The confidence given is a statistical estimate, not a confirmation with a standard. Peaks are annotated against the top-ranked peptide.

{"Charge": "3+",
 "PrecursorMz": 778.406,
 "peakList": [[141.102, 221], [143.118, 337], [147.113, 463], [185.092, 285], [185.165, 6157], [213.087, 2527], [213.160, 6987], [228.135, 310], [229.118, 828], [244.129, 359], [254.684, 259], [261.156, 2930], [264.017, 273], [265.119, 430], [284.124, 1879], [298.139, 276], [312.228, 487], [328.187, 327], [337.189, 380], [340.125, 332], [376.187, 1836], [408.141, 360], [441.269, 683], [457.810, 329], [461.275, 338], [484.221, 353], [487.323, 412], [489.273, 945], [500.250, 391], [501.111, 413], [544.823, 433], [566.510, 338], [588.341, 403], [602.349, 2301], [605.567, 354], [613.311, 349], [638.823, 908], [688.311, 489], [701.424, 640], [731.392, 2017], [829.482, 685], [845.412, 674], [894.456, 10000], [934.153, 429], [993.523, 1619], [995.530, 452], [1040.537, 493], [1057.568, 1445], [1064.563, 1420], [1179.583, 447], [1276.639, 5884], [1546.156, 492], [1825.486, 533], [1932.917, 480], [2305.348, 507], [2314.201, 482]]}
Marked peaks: y1 +K 147.113; y2 +N 261.156; y4 +LI 487.323; y5 +D 602.349; y6 +E 731.392; y7 +Y 894.456; y8 +V 993.523; y9 +A 1064.563; y10 +D 1179.583; y11 +P 1276.639; y11(2+) 638.823; b2 +IV 213.160; b3 +V 312.228; b4 +E 441.269; b5 +F 588.341; b6 +L 701.424; b7 +Q 829.482; b9 +NN 1057.568; y2-NH3 244.129; b9-NH3 1040.537; a2 185.165; int(PD-CO) 185.092; int(PD) 213.087; int(IN) 228.135; int(VE) 229.118; int(PDA) 284.124; int(VVE) 328.187; int(VEF) 376.187; int(YED) 408.141; int(VEFL) 489.273
Candidate: IVVEFLQNNPDAVYEDLINK
Match probability: 99%
PTMs: none; Molecular formula: C106H165N25O34; Backbone bonds with an ion: 16 of 19; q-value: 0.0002; Protein match: DNA (cytosine-5)-methyltransferase 1 (Dnmt1, P13864); Residues: 517-536; Organism: Mus musculus; Observed mass: 2332.196 Da; Stretches of unproven order: I1-V2

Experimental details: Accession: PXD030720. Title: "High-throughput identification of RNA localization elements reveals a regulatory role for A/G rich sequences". Sample from Mus musculus. The sample: material: RNA pull-down eluate from differentiated neuronal cell lysate; extract: desthiobiotinylated RNA affinity purification. Proteins were digested with trypsin. Acquisition instrument: Q Exactive HF. Processing: isotope clusters collapsed and converted to charge 1; other peaks left as measured.